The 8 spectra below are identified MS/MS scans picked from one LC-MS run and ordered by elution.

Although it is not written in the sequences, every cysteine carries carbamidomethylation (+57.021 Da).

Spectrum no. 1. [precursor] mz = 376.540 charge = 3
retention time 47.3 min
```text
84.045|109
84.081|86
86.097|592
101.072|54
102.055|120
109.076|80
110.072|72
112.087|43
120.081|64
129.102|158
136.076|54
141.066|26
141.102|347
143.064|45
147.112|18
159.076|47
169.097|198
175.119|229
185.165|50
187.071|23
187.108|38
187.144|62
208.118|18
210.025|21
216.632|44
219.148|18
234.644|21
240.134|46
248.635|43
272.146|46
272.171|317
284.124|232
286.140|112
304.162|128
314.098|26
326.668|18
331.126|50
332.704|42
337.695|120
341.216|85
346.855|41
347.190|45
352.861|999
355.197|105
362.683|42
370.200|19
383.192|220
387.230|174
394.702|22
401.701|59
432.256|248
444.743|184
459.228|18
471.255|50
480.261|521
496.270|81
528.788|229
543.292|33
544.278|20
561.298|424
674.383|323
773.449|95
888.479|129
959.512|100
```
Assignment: APADVIEKER, 99%
Theoretical neutral mass: 1126.5982 Da
Cleavages seen: 9 of 9
Stretches of unproven order: none
Ions assigned:
84.045 imm. E-H2O
84.081 imm. K-NH3
86.097 imm. L/I
102.055 imm. E
112.087 imm. R-NH3
141.102 a(2)
159.076 int. AD-CO
169.097 b(2)
175.119 y(1)
187.071 int. AD
208.118 y(3)-NH3(2+)
216.632 y(3)(2+)
240.134 b(3)
272.146 y(4)-H2O(2+)
284.124 int. PAD
286.140 int. ADV
304.162 y(2)
337.695 y(5)(2+)
352.861 y(9)(3+)
383.192 int. PADV
387.230 y(6)(2+)
432.256 y(3)
444.743 y(7)(2+)
471.255 y(8)-H2O(2+)
480.261 y(8)(2+)
528.788 y(9)(2+)
543.292 y(4)-H2O
544.278 y(4)-NH3
561.298 y(4)
674.383 y(5)
773.449 y(6)
888.479 y(7)
959.512 y(8)

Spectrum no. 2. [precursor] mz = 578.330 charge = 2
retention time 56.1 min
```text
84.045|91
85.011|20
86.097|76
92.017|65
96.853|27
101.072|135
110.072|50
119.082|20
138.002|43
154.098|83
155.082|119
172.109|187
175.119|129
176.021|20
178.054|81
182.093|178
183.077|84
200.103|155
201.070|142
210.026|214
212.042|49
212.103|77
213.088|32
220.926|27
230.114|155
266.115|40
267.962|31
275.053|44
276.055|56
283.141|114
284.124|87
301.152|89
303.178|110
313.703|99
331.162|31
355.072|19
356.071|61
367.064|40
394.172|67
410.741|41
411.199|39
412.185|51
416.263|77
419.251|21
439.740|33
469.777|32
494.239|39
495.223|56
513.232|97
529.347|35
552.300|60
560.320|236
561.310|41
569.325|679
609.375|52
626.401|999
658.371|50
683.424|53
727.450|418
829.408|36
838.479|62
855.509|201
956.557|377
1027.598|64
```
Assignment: QATQTPLLQR, 99%
Theoretical neutral mass: 1154.6408 Da
Cleavages seen: 9 of 9
Stretches of unproven order: none
Ions assigned:
84.045 imm. Q-NH3
86.097 imm. L/I
101.072 a(1)
172.109 a(2)
175.119 y(1)
182.093 b(2)-H2O
183.077 b(2)-NH3
200.103 b(2)
212.103 int. TQ-H2O
230.114 int. TQ
283.141 b(3)-H2O
284.124 b(3)-NH3
301.152 b(3)
303.178 y(2)
313.703 y(5)(2+)
331.162 int. TQT
411.199 b(4)-H2O
412.185 b(4)-NH3
416.263 y(3)
419.251 y(7)-H2O(2+)
469.777 y(8)-H2O(2+)
513.232 b(5)-NH3
529.347 y(4)
569.325 p-H2O(2+)
609.375 y(5)-NH3
626.401 y(5)
727.450 y(6)
838.479 y(7)-NH3
855.509 y(7)
956.557 y(8)
1027.598 y(9)

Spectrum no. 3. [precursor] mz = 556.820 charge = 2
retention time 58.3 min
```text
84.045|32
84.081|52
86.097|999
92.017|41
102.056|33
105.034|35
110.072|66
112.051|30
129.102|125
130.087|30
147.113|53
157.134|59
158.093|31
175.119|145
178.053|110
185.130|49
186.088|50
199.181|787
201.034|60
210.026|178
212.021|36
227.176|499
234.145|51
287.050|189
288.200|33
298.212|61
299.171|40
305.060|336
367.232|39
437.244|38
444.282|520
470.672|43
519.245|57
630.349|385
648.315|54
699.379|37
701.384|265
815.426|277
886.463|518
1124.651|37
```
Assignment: LLANAGEPISK, 99%
Theoretical neutral mass: 1111.6237 Da
Cleavages seen: 7 of 10
Stretches of unproven order: G6-E7, P8-I9
Ions assigned:
84.045 imm. E-H2O
84.081 imm. K-NH3
86.097 imm. L/I
102.056 imm. E
129.102 y(1)-H2O
130.087 y(1)-NH3
147.113 y(1)
157.134 int. LA-CO
158.093 int. AN-CO
185.130 int. LA
186.088 int. AN
199.181 a(2)
227.176 b(2)
234.145 y(2)
298.212 b(3)
299.171 int. LAN
444.282 y(4)
630.349 y(6)
701.384 y(7)
815.426 y(8)
886.463 y(9)

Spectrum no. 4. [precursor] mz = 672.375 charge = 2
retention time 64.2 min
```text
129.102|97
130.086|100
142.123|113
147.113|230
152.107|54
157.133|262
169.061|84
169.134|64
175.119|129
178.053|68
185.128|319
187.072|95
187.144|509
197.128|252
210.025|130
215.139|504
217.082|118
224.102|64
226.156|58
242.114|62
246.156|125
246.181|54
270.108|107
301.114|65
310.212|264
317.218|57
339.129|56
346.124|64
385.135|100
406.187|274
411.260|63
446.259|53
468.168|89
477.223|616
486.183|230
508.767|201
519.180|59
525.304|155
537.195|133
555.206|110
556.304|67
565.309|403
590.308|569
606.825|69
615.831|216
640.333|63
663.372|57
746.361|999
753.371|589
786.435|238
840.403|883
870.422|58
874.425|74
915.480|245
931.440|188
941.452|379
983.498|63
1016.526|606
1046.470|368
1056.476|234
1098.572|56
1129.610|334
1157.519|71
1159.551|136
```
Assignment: LTLTEDPKEAVK, 99%
Theoretical neutral mass: 1342.7344 Da
Cleavages seen: 9 of 11
Stretches of unproven order: D6-K8
Ions assigned:
129.102 y(1)-H2O
130.086 y(1)-NH3
147.113 y(1)
187.144 a(2)
197.128 b(2)-H2O
215.139 b(2)
246.181 y(2)
310.212 b(3)-H2O
317.218 y(3)
346.124 int. TED
411.260 b(4)-H2O
446.259 y(4)
508.767 y(9)(2+)
525.304 int. PKEAV
556.304 y(10)-H2O(2+)
565.309 y(10)(2+)
606.825 y(11)-H2O(2+)
615.831 y(11)(2+)
663.372 p-H2O(2+)
786.435 y(7)
915.480 y(8)
1016.526 y(9)
1098.572 b(10)
1129.610 y(10)
Apparently also in the isolation window: EGTDTSYLACAR, charge 2, m/z 672.30; its peaks: y(1) 175.119, b(2) 187.072, y(2) 246.156, y(3) 406.187, y(4) 477.223, y(5) 590.308, y(6) 753.371, y(7) 840.403, y(8) 941.452, y(9) 1056.476, y(10) 1157.519

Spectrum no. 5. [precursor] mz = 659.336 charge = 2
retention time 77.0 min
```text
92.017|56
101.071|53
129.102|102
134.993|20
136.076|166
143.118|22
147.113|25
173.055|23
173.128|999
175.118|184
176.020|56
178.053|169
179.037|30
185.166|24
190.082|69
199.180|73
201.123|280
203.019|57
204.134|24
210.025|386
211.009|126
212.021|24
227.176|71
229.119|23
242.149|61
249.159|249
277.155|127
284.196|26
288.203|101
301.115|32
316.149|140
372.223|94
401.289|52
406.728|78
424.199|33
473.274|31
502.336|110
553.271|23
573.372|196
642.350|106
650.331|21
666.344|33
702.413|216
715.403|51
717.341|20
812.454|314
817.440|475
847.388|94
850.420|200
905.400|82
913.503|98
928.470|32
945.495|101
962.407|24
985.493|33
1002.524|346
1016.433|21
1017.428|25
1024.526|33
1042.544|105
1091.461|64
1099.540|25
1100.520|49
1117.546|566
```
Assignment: SLDGQDEATILR, 99%
Theoretical neutral mass: 1316.6572 Da
Cleavages seen: 10 of 11
Stretches of unproven order: S1-L2
Ions assigned:
101.071 imm. Q
173.055 int. DG
173.128 a(2)
175.118 y(1)
199.180 int. IL-CO
201.123 b(2)
227.176 int. IL
229.119 int. LD
288.203 y(2)
301.115 int. DGQ
316.149 b(3)
401.289 y(3)
502.336 y(4)
573.372 y(5)
650.331 p-H2O(2+)
702.413 y(6)
817.440 y(7)
928.470 y(8)-NH3
945.495 y(8)
985.493 y(9)-NH3
1002.524 y(9)
1099.540 y(10)-H2O
1100.520 y(10)-NH3
1117.546 y(10)
Apparently also in the isolation window: GLIQGMEDTPAGK, charge 2, m/z 658.83; its peaks: y(1) 147.113, y(2) 204.134, b(3) 284.196, y(4) 372.223, y(5) 473.274, y(7) 717.341, y(9) 905.400

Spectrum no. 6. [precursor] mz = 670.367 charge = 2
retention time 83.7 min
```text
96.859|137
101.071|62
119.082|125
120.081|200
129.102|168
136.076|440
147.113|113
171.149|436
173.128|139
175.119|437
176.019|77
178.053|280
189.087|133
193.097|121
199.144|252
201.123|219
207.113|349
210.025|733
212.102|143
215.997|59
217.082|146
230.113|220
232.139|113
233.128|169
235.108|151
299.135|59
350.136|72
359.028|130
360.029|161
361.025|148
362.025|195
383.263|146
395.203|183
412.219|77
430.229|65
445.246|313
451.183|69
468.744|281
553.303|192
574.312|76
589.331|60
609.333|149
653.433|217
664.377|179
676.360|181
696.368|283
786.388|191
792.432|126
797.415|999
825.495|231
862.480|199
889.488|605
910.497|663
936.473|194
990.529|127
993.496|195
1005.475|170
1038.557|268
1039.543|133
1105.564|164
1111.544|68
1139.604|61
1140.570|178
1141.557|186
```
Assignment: LSTQLTSTIYGR, 99%
Theoretical neutral mass: 1338.7143 Da
Cleavages seen: 9 of 11
Stretches of unproven order: L1-S2, T8-I9
Ions assigned:
101.071 imm. Q
136.076 imm. Y
173.128 a(2)
175.119 y(1)
201.123 b(2)
232.139 y(2)
395.203 y(3)
412.219 b(4)-H2O
430.229 b(4)
609.333 y(5)
696.368 y(6)
797.415 y(7)
910.497 y(8)
1038.557 y(9)
1139.604 y(10)
Apparently also in the isolation window: AYDTPQGTAIFR, charge 2, m/z 670.34; its peaks: b(2) 235.108, b(3) 350.136, b(4) 451.183, y(6) 664.377, y(7) 792.432, y(8) 889.488, y(9) 990.529, y(10) 1105.564

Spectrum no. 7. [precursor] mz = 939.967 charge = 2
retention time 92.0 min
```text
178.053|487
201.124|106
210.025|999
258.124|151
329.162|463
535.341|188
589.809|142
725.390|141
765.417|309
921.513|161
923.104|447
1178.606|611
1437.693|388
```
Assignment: WAALSGDPQDIYKTDAK, 90%
Theoretical neutral mass: 1877.9159 Da
Cleavages seen: 5 of 16
Stretches of unproven order: W1-A2, S5-D7, P8-I11, Y12-K17
Ions assigned:
201.124 y(2)-NH3
258.124 b(2)
329.162 b(3)
589.809 y(10)(2+)
725.390 y(6)
1178.606 y(10)
1437.693 y(13)

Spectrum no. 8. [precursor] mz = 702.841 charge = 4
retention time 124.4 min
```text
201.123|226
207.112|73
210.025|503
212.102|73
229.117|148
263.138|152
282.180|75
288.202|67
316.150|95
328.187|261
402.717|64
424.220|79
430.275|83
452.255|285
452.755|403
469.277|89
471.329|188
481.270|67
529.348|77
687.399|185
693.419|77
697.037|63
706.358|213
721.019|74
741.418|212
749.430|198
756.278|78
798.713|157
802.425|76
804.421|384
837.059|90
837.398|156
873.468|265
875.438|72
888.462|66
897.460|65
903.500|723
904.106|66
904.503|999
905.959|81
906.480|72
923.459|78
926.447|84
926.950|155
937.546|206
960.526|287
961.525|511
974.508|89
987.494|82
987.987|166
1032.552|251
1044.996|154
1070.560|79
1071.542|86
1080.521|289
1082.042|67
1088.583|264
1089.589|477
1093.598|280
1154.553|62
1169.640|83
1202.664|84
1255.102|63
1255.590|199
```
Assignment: VSLDSFADYNAHKAEWTADSEPVKK, 90%
Theoretical neutral mass: 2807.3402 Da
Cleavages seen: 11 of 24
Stretches of unproven order: V1-L3, S5-F6, N10-W16, S20-E21, P22-K25
Ions assigned:
282.180 b(3)-H2O
471.329 y(4)
687.399 y(6)
798.713 y(21)(3+)
802.425 y(7)
804.421 y(14)-H2O(2+)
837.059 y(22)(3+)
837.398 y(22)(3+)+i
873.468 y(8)
897.460 y(16)-NH3(2+)
905.959 y(16)(2+)
974.508 y(9)
987.494 y(17)(2+)
987.987 y(17)(2+)+i
1044.996 y(18)(2+)
1080.521 y(19)(2+)
1255.102 y(22)(2+)

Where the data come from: The analysed material came from Pseudomonas aeruginosa PAO1. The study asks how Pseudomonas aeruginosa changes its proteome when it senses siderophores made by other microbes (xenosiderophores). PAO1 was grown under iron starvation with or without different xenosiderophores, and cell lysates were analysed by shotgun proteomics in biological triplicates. Sample details: strain: PAO1; material: cell lysate; medium: iron-starvation medium. Digestion of the proteins employed trypsin. Instrument: Q Exactive.